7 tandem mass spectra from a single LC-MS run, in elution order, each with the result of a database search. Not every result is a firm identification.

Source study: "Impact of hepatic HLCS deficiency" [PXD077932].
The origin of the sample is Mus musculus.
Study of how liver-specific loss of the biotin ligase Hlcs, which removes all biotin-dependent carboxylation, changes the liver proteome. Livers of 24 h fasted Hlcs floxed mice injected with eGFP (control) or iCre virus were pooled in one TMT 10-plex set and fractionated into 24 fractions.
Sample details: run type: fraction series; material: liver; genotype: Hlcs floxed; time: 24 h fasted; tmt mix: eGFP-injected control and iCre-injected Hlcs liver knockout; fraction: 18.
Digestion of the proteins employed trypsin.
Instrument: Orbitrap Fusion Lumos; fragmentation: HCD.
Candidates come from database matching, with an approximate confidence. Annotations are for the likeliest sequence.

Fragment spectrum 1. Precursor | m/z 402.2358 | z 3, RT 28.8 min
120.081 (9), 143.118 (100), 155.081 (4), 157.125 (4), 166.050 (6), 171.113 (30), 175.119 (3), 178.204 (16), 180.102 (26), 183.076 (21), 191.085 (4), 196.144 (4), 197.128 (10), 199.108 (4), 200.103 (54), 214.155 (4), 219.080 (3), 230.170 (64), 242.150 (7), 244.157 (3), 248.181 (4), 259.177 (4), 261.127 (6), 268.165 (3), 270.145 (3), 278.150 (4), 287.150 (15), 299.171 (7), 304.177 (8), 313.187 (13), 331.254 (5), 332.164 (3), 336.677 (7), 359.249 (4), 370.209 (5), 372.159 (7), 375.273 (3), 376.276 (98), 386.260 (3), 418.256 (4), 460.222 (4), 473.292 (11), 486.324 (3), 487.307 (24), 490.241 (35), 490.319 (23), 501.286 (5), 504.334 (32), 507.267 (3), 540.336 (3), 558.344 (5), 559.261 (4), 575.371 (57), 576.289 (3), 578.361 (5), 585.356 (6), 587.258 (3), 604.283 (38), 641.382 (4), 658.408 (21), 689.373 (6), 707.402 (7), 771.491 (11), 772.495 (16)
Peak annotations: 376.276 y1+ +K[+229.1629] | 504.334 y2+ +Q | 575.371 y3+ +A | 171.113 b2+ +AV | 242.150 b3+ +A | 370.209 b4+ +Q | 359.249 y1-NH3+ | 486.324 y2-H2O+ | 487.307 y2-NH3+ | 244.157 y2-NH3++ | 558.344 y3-NH3+ | 658.408 y4-CH4SO+ | 771.491 y5-CH4SO+ | 143.118 a2+ | 214.155 a3+ | 191.085 int. M[+15.9949]A-CO | 200.103 int. AQ | 219.080 int. M[+15.9949]A | 261.127 int. LM[+15.9949] | 299.171 int. VAQ | 313.187 int. AQL | 332.164 int. LM[+15.9949]A | 460.222 int. AQLM[+15.9949] | 230.170 cleaved tag
Proposed sequence: AVAQLM[+15.9949]AQK[+229.1629]
Probability: 99%
Could also be: -
Modified residues: oxidation on M6 and a TMT 6/10/11-plex tag on K9

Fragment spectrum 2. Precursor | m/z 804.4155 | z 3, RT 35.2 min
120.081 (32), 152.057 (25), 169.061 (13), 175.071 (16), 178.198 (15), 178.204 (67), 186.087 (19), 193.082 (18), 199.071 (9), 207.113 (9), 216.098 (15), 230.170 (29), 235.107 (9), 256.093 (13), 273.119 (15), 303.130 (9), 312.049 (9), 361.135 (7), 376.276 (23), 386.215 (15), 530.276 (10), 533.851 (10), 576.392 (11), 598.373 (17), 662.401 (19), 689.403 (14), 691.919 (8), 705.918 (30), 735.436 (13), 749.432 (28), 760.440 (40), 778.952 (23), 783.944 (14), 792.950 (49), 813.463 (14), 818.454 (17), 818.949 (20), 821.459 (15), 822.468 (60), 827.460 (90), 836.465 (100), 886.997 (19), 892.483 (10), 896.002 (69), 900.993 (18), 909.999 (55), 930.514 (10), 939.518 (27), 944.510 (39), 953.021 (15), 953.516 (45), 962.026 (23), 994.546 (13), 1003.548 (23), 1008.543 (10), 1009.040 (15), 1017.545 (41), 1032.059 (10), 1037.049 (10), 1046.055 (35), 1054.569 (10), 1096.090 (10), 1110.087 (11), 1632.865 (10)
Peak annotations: 193.082 y2+ +SS | 386.215 b3+ +QTR | 533.851 b7++ | 598.373 b8++ +E | 662.401 b9++ +Q | 705.918 b10++ +S | 749.432 b11++ +S | 792.950 b12++ +S | 836.465 b13++ +S | 909.999 b14++ +F | 953.516 b15++ +S | 1017.545 b16++ +Q | 1046.055 b17++ +G | 1110.087 b18++ +Q | 175.071 y2-H2O+ | 303.130 y3-H2O+ | 361.135 y4-NH3+ | 783.944 b12-H2O++ | 827.460 b13-H2O++ | 900.993 b14-H2O++ | 944.510 b15-H2O++ | 1008.543 b16-H2O++ | 1009.040 b16-NH3++ | 1037.049 b17-H2O++ | 186.087 int. QG | 207.113 int. SF-CO | 216.098 int. QS | 235.107 int. SF | 273.119 int. SQG | 120.081 imm. F | 230.170 cleaved tag
Proposed sequence: QTRPILK[+229.1629]EQSSSSFSQGQSS
Probability: 99%
Could also be: -
Modified residues: a TMT 6/10/11-plex tag on K7

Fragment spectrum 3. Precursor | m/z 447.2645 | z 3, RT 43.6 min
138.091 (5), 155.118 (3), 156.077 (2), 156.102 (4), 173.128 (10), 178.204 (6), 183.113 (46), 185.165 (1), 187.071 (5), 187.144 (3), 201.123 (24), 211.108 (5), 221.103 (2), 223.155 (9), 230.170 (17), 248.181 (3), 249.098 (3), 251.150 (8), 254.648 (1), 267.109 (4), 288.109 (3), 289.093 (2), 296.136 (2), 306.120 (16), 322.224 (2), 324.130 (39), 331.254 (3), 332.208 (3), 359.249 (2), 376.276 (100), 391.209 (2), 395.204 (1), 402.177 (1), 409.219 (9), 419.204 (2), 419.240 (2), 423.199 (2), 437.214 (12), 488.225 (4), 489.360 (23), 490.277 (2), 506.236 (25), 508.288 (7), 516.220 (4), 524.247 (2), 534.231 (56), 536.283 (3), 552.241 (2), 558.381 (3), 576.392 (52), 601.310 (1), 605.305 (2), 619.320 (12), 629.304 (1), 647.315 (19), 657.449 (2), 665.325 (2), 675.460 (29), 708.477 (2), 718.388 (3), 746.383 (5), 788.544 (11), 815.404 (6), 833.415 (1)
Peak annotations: 376.276 y1+ +K[+229.1629] | 489.360 y2+ +I | 576.392 y3+ +S | 675.460 y4+ +V | 788.544 y5+ +L | 552.241 b5+ | 665.325 b6+ +L | 359.249 y1-NH3+ | 558.381 y3-H2O+ | 657.449 y4-H2O+ | 211.108 b2-H2O+ | 534.231 b5-H2O+ | 647.315 b6-H2O+ | 746.383 b7-H2O+ | 833.415 b8-H2O+ | 201.123 a2+ | 524.247 a5+ | 187.071 int. GE | 223.155 int. HL-CO | 249.098 int. EH-H2O | 251.150 int. HL | 267.109 int. EH | 306.120 int. GEH-H2O | 324.130 int. GEH | 423.199 int. VGEH | 437.214 int. GEHL | 230.170 cleaved tag
Proposed sequence: EVGEHLVSIK[+229.1629]
Probability: 99%
Could also be: -
Modified residues: a TMT 6/10/11-plex tag on K10

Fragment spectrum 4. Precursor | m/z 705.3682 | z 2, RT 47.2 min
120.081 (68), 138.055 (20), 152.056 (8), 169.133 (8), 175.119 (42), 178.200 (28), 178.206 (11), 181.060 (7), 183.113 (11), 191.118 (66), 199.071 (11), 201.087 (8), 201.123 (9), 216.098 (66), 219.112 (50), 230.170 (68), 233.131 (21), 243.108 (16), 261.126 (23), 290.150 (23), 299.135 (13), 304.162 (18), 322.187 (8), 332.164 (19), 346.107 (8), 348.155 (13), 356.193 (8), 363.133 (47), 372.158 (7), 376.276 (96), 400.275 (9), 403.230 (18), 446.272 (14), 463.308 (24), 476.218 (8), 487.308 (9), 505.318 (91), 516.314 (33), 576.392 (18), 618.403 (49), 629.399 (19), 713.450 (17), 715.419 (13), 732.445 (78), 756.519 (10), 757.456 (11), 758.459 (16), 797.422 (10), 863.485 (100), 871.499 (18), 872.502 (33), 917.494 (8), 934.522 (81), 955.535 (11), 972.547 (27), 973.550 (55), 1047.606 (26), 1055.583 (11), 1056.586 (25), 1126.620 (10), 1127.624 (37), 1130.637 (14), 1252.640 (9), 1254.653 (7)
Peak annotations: 376.276 y1+ +K[+229.1629] | 505.318 y2+ +E | 618.403 y3+ +I | 732.445 y4+ +N | 863.485 y5+ +M | 934.522 y6+ +A | 1047.606 y7+ +L | 216.098 b2+ +SQ | 363.133 b3+ +M[+15.9949] | 476.218 b4+ +L | 487.308 y2-H2O+ | 715.419 y4-NH3+ | 917.494 y6-NH3+ | 1130.637 y8-CH4SO+ | 199.071 b2-NH3+ | 299.135 b3-CH4SO+ | 346.107 b3-NH3+ | 233.131 int. M[+15.9949]L-CO | 261.126 int. M[+15.9949]L | 332.164 int. M[+15.9949]LA | 230.170 cleaved tag
Proposed sequence: SQM[+15.9949]LAMNIEK[+229.1629]
Probability: 99%
Could also be: -
Modified residues: oxidation on M3 and a TMT 6/10/11-plex tag on K10

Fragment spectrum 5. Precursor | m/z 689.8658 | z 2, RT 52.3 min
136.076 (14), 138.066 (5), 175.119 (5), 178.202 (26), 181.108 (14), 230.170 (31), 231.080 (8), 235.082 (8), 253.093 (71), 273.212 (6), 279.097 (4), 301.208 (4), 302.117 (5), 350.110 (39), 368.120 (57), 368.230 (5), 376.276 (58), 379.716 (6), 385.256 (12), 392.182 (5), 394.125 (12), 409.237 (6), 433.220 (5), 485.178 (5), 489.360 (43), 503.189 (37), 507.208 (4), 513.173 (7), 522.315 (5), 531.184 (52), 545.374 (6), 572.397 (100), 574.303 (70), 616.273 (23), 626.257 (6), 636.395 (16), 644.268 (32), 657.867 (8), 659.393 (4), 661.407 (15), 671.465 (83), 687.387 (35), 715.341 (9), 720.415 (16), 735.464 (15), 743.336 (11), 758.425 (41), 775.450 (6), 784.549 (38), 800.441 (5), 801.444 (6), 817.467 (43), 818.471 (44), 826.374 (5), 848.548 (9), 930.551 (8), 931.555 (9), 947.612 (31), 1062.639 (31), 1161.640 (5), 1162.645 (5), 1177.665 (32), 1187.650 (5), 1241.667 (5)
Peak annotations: 376.276 y1+ +K[+229.1629] | 489.360 y2+ +L | 636.395 y3+ +M[+15.9949] | 735.464 y4+ +V | 848.548 y5+ +L | 1241.667 y8+ +DDY | 253.093 b2+ +HD | 368.120 b3+ +D | 531.184 b4+ +Y | 644.268 b5+ +L | 743.336 b6+ +V | 572.397 y3-CH4SO+ | 671.465 y4-CH4SO+ | 784.549 y5-CH4SO+ | 947.612 y6-CH4SO+ | 1062.639 y7-CH4SO+ | 1177.665 y8-CH4SO+ | 235.082 b2-H2O+ | 350.110 b3-H2O+ | 513.173 b4-H2O+ | 626.257 b5-H2O+ | 826.374 b7-CH4SO+ | 503.189 a4+ | 616.273 a5+ | 715.341 a6+ | 657.867 prec-CH4SO++ | 392.182 int. DYL | 394.125 int. DDY | 507.208 int. DDYL | 136.076 imm. Y | 230.170 cleaved tag
Proposed sequence: HDDYLVM[+15.9949]LK[+229.1629]
Probability: 99%
Could also be: -
Modified residues: oxidation on M7 and a TMT 6/10/11-plex tag on K9

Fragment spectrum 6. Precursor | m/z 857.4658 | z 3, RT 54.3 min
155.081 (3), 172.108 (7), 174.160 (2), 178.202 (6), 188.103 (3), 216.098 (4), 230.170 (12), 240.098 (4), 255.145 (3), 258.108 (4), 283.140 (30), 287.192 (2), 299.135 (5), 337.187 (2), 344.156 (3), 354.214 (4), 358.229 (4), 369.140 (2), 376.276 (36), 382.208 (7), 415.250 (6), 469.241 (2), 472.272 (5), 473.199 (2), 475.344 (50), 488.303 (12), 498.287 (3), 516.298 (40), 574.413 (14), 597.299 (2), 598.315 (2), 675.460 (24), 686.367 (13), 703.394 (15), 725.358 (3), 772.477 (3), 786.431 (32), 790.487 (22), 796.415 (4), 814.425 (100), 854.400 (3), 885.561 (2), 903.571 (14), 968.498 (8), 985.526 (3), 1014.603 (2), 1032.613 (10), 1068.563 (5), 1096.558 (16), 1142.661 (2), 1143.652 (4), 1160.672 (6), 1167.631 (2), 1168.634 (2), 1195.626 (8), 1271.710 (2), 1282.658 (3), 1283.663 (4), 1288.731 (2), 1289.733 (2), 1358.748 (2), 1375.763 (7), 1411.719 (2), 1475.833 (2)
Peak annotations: 376.276 y1+ +K[+229.1629] | 475.344 y2+ +V | 574.413 y3+ +V | 675.460 y4+ +T | 790.487 y5+ +D | 903.571 y6+ +L | 1032.613 y7+ +E | 1160.672 y8+ +Q | 1288.731 y9+ +Q | 1375.763 y10+ +S | 287.192 b1+ +[+229.1629]-G | 358.229 b2+ +A | 415.250 b3+ +G | 516.298 b4+ +T | 686.367 b6+ +P[+15.9949]G | 814.425 b7+ +Q | 968.498 b9+ +PG | 1096.558 b10+ +Q | 1195.626 b11+ +V | 1282.658 b12+ +S | 772.477 y5-H2O+ | 885.561 y6-H2O+ | 1014.603 y7-H2O+ | 1142.661 y8-H2O+ | 1143.652 y8-NH3+ | 1271.710 y9-NH3+ | 1358.748 y10-NH3+ | 498.287 b4-H2O+ | 796.415 b7-H2O+ | 488.303 a4+ | 786.431 a7+ | 1068.563 a10+ | 1167.631 a11+ | 155.081 int. PG | 188.103 int. SQ-CO | 216.098 int. SQ | 240.098 int. QE-H2O | 258.108 int. QE | 283.140 int. GQP | 299.135 int. P[+15.9949]GQ | 344.156 int. SQQ | 382.208 int. PGQV | 469.241 int. PGQVS | 473.199 int. SQQE | 597.299 int. PGQVSQ | 230.170 cleaved tag | 1168.634 a11+ iso1 | 1283.663 b12+ iso1 | 1289.733 y9+ iso1
Proposed sequence: [+229.1629]-GAGTP[+15.9949]GQPGQVSQQELDTVVK[+229.1629]
Probability: 75%
Could also be: anything else (25%)

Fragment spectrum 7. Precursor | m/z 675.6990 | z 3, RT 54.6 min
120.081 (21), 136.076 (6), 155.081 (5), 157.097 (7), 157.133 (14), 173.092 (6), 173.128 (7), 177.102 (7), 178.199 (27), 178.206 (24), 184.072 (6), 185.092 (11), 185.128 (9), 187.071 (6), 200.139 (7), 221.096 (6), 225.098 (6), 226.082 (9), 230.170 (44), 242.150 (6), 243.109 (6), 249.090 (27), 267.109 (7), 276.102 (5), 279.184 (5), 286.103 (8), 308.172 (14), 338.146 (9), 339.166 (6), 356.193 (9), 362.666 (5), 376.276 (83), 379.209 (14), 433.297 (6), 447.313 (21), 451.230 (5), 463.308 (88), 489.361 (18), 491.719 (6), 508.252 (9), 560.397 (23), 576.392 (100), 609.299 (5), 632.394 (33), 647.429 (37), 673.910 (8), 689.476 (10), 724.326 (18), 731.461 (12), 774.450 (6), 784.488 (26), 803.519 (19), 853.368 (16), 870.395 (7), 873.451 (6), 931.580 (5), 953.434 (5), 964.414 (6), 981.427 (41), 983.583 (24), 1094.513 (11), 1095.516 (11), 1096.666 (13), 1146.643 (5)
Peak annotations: 376.276 y1+ +K[+229.1629] | 463.308 y2+ +S | 576.392 y3+ +I | 689.476 y4+ +I | 803.519 y5+ +N | 931.580 y6+ +Q | 308.172 b3+ +LGH | 379.209 b4+ +A | 508.252 b5+ +E | 609.299 b6+ +T | 724.326 b7+ +D | 362.666 b7++ | 853.368 b8+ +E | 981.427 b9+ +Q | 1094.513 b10+ +L | 953.434 a9+ | 242.150 int. QL | 243.109 int. QN | 338.146 int. HAE | 356.193 int. LQN | 230.170 cleaved tag | 1095.516 b10+ iso1
Proposed sequence: LGHAETDEQLQNIISK[+229.1629]
Probability: 99%
Could also be: -
Modified residues: a TMT 6/10/11-plex tag on K16